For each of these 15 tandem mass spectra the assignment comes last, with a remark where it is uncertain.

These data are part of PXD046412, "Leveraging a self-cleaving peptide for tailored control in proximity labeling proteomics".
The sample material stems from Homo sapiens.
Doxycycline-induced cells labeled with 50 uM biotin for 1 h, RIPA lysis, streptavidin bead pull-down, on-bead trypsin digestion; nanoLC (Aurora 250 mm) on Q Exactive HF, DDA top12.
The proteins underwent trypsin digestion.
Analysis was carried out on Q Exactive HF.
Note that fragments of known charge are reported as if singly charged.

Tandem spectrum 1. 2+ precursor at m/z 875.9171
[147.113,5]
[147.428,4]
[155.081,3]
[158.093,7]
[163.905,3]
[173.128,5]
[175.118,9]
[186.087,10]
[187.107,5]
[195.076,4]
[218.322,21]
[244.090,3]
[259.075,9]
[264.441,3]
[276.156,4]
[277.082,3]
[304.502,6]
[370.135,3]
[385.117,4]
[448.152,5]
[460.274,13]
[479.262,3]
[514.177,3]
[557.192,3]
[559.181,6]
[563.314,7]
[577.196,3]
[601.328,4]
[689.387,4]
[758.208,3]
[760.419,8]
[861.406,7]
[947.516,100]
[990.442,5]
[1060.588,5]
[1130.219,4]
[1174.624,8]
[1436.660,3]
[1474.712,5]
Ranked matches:
#1 EM[Oxidation]GNENIPSTVSTISR, fairly confident, 90%
Error: -0.4 ppm
Marked peaks:
158.093	y1-NH3
175.118	y1
187.107	int. VS
244.090	int. NE
259.075	b2-H2O
277.082	b2
448.152	b4
559.181	b5-H2O
563.314	y5
577.196	b5
947.516	y9
1060.588	y10
1174.624	y11

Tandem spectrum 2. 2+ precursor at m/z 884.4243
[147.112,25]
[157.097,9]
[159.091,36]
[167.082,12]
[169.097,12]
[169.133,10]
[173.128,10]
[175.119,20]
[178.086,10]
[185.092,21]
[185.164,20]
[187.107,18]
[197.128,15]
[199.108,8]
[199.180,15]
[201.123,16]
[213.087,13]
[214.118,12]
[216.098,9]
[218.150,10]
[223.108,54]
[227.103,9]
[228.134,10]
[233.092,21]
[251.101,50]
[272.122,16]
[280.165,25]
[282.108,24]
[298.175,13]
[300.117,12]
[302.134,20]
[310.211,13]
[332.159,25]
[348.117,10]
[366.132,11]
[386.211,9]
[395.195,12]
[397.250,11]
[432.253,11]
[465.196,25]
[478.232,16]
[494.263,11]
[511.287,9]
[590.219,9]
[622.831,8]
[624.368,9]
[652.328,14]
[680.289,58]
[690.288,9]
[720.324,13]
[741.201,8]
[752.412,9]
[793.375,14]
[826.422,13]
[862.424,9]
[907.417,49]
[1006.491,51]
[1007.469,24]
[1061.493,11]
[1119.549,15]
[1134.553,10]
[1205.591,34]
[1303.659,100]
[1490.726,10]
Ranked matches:
#1 YSVDPSIVNISDEMAK, confident, 99%
Error: -3.2 ppm
Marked peaks:
147.112	y1
157.097	int. PS-CO
167.082	int. PS-H2O
169.097	int. SV-H2O
185.092	int. PS
187.107	int. SV
201.123	y2-NH3
213.087	int. DP
214.118	int. VN
218.150	y2
223.108	a2
228.134	int. NI
233.092	b2-H2O
251.101	b2
280.165	int. PSI-H2O
282.108	int. DPS-H2O
298.175	int. PSI
300.117	int. DPS
302.134	int. SVD
332.159	b3-H2O
465.196	b4
478.232	y4
511.287	int. PSIVN
624.368	int. PSIVNI
652.328	y12++
680.289	y6
793.375	y7
907.417	y8
1006.491	y9
1303.659	y12

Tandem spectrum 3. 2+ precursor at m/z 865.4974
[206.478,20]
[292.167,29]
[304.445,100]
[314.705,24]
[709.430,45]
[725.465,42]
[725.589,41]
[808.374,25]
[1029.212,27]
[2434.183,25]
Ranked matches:
#1 LHDPQLMGIIPRIAR, tentative, 60%
Marked peaks:
725.465	y6

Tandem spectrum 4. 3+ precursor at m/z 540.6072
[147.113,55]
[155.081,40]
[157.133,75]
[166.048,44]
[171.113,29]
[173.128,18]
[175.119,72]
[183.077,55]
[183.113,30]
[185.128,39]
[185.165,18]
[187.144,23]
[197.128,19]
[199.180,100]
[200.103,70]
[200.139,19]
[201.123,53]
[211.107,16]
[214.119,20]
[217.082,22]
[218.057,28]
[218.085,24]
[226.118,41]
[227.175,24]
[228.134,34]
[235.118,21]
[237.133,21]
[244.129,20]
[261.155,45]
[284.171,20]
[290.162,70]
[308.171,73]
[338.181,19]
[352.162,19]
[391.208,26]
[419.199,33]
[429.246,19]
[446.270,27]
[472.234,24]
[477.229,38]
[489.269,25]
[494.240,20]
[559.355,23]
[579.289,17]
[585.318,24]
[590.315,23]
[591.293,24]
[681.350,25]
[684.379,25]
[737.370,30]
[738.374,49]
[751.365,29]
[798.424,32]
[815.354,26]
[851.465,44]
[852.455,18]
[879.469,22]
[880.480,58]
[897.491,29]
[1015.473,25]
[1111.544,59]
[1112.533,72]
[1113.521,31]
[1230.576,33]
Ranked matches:
#1 LIVDHNIADYM[Oxidation]TAK, tentative, 60%
Marked peaks:
147.113	y1
199.180	a2
200.139	y2-H2O
201.123	y2-NH3
227.175	b2
338.181	b6-NH3++
737.370	b13++
751.365	y7-CH4SO
815.354	y7
1230.576	y11-CH4SO

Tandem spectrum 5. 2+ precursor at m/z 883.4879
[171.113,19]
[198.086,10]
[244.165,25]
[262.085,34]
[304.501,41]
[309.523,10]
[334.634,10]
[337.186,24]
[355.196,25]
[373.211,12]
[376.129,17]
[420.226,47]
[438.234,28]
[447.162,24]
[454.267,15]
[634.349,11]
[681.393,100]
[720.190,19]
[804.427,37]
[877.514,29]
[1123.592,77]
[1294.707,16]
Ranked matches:
#1 AVTTVTQSTPVPGPSVPK, fairly confident, 90%
Error: -0.5 ppm
Marked peaks:
171.113	b2
244.165	y2
355.196	b4-H2O
373.211	b4
438.234	int. PGPSV
454.267	b5-H2O
681.393	y7
877.514	y9
1294.707	y13

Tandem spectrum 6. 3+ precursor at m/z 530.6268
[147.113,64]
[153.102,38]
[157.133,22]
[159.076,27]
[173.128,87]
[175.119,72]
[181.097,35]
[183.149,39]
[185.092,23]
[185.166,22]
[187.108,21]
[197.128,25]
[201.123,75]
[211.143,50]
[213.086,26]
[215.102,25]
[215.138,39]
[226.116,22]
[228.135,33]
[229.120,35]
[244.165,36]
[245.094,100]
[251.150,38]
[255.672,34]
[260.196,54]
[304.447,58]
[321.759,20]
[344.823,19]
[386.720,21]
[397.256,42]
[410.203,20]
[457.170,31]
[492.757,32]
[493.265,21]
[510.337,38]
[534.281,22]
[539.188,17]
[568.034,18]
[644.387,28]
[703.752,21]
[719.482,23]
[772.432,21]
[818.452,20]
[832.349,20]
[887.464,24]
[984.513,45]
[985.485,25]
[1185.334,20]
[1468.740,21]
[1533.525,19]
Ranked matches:
#1 TGRHHKTFLDHLK, fairly confident, 85%
Error: -0.0 ppm
Marked peaks:
147.113	y1
159.076	b2
260.196	y2
386.720	y6++
397.256	y3
772.432	y6

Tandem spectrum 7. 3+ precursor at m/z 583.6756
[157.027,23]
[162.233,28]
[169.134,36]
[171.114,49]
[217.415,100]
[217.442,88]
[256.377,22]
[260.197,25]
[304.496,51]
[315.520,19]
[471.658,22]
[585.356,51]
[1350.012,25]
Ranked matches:
#1 IVQHRLLSRQEELK, tentative, 60%
Marked peaks:
260.197	y2

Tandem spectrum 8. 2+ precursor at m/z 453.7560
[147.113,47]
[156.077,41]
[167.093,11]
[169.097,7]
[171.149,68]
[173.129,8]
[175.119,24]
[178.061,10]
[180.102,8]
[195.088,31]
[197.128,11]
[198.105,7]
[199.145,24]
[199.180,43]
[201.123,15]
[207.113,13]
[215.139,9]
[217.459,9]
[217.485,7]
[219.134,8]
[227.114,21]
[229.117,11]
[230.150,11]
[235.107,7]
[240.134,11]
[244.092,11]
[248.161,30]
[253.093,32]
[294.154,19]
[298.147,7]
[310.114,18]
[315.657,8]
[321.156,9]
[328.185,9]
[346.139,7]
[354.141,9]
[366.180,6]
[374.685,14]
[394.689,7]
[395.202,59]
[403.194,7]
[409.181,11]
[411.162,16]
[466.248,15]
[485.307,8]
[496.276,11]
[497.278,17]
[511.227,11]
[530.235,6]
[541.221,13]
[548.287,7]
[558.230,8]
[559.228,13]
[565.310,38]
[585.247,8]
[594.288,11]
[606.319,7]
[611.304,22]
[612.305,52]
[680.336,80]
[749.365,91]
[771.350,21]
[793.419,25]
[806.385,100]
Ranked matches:
#1 IIDQVYR, fairly confident, 95%
Error: +0.4 ppm
Marked peaks:
175.119	y1
199.180	a2
321.156	y2-NH3
548.287	y4-NH3
565.310	y4
680.336	y5
793.419	y6

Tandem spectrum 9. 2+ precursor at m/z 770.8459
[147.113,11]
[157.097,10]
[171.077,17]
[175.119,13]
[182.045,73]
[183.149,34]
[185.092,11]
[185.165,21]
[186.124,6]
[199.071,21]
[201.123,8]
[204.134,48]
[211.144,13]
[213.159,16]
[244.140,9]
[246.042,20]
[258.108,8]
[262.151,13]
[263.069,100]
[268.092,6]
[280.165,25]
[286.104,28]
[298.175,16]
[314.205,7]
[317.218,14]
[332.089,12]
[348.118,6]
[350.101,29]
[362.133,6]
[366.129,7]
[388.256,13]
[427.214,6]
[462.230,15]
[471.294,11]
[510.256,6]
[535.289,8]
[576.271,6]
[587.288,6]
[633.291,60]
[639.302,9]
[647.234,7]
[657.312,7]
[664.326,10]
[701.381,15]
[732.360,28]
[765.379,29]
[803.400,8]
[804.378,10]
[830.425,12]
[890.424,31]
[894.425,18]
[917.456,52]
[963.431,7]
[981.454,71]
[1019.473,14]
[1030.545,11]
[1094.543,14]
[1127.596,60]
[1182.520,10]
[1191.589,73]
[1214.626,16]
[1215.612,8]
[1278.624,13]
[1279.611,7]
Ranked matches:
#1 DM[Oxidation]SPLSETEM[Oxidation]ALGK, confident, 99%
Error: -1.6 ppm
Marked peaks:
147.113	y1
186.124	y2-H2O
199.071	b2-CH4SO
204.134	y2
263.069	b2
280.165	int. SPL-H2O
286.104	b3-CH4SO
298.175	int. SPL
317.218	y3
332.089	b3-H2O
350.101	b3
388.256	y4
471.294	y5-CH4SO
535.289	y5
587.288	y11-H2O++
657.312	int. PLSETE
701.381	y7-CH4SO
765.379	y7
830.425	y8-CH4SO
894.425	y8
917.456	y9-CH4SO
981.454	y9
1030.545	y10-CH4SO
1094.543	y10
1127.596	y11-CH4SO
1191.589	y11
1214.626	y12-CH4SO
1278.624	y12

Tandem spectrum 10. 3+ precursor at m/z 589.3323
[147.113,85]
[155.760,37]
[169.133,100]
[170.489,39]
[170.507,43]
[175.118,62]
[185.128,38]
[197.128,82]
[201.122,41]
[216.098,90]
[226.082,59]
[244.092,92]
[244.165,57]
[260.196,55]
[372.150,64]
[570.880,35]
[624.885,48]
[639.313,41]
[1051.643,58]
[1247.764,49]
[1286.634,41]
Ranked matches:
#1 NEQFPVLDHLLSIIK, fairly confident, 90%
Error: -1.3 ppm
Marked peaks:
147.113	y1
169.133	int. PV-CO
197.128	int. PV
201.122	int. LS
216.098	a2
226.082	b2-H2O
244.092	b2
260.196	y2
372.150	b3
1051.643	y9
1247.764	y11

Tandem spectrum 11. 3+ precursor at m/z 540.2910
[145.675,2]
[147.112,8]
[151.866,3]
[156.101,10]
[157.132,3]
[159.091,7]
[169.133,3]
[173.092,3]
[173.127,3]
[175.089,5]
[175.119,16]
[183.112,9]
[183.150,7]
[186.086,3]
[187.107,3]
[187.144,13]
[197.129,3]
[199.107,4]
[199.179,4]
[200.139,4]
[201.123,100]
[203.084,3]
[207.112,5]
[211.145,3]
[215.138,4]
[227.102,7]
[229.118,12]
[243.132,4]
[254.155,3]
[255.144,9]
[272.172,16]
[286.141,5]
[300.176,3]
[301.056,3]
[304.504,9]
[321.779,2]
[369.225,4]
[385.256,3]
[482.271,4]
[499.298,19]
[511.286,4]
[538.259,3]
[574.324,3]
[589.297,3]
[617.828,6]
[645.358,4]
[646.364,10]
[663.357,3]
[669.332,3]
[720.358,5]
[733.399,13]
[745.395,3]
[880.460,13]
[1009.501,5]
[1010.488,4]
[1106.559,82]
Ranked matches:
#1 DIGVKPEFSFNIPR, confident, 99%
Error: -0.2 ppm
Marked peaks:
175.119	y1
183.150	int. IP-CO
199.107	int. PE-CO
201.123	a2
211.145	int. IP
227.102	int. PE
229.118	b2
255.144	y2-NH3
272.172	y2
286.141	b3
385.256	y3
482.271	y4-NH3
499.298	y4
617.828	y10++
646.364	y5
733.399	y6
880.460	y7
1009.501	y8
1106.559	y9

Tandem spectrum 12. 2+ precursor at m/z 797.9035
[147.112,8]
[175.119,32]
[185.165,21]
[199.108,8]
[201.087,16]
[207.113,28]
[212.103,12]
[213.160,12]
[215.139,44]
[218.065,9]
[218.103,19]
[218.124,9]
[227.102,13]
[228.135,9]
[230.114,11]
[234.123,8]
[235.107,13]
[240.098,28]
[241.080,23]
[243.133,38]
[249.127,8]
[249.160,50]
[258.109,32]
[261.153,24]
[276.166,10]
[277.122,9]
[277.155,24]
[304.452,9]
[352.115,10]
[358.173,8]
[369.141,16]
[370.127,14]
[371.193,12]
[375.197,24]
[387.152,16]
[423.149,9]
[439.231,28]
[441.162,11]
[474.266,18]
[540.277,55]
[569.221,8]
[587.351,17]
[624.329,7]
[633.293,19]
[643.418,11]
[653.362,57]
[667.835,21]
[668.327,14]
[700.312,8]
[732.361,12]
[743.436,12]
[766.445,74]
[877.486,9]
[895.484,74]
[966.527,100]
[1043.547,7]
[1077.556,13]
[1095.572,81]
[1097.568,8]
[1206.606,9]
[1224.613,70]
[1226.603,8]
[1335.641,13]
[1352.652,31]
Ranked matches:
#1 LEQEEAELLTYTR, confident, 99%
Error: +2.4 ppm
Marked peaks:
175.119	y1
201.087	int. EA
215.139	a2
230.114	int. EQ-CO
240.098	int. EQ-H2O
243.133	b2
258.109	int. EQ
276.166	y2
369.141	int. EQE-H2O
371.193	b3
387.152	int. EQE
439.231	y3
540.277	y4
653.362	y5
667.835	y11-H2O++
668.327	y11-NH3++
700.312	b6
732.361	y12-H2O++
766.445	y6
877.486	y7-H2O
895.484	y7
966.527	y8
1077.556	y9-H2O
1095.572	y9
1206.606	y10-H2O
1224.613	y10
1335.641	y11-NH3
1352.652	y11

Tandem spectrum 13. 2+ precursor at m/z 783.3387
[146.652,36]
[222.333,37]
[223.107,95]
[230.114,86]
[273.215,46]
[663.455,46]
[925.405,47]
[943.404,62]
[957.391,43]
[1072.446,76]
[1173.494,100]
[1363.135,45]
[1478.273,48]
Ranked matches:
#1 AASYTEEDENHTAK, fairly confident, 90%
Error: -0.8 ppm
Marked peaks:
230.114	b3
925.405	y8-H2O
943.404	y8
1072.446	y9
1173.494	y10

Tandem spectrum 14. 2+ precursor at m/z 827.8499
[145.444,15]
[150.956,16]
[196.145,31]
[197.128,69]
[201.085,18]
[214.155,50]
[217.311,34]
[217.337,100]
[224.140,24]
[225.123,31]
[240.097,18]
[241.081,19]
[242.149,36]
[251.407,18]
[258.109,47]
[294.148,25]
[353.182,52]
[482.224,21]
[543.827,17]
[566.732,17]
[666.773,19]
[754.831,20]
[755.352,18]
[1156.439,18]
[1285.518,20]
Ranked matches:
#1 QLQEAEQEM[Oxidation]EEM[Oxidation]K, fairly confident, 90%
Error: -0.6 ppm
Marked peaks:
214.155	a2
224.140	b2-H2O
225.123	b2-NH3
242.149	b2
294.148	y2
353.182	b3-NH3
482.224	b4-NH3
1156.439	y9
1285.518	y10

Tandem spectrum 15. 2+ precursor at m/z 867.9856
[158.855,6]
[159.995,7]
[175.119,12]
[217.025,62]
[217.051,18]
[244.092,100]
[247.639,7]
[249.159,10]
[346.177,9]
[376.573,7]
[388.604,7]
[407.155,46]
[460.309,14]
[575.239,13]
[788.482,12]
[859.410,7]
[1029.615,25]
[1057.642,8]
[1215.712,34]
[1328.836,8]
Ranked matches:
#1 DQYISVLQTQVSLLK, fairly confident, 90%
Error: +0.2 ppm
Marked peaks:
244.092	b2
407.155	b3
460.309	y4
788.482	y7
1029.615	y9
1215.712	y11
1328.836	y12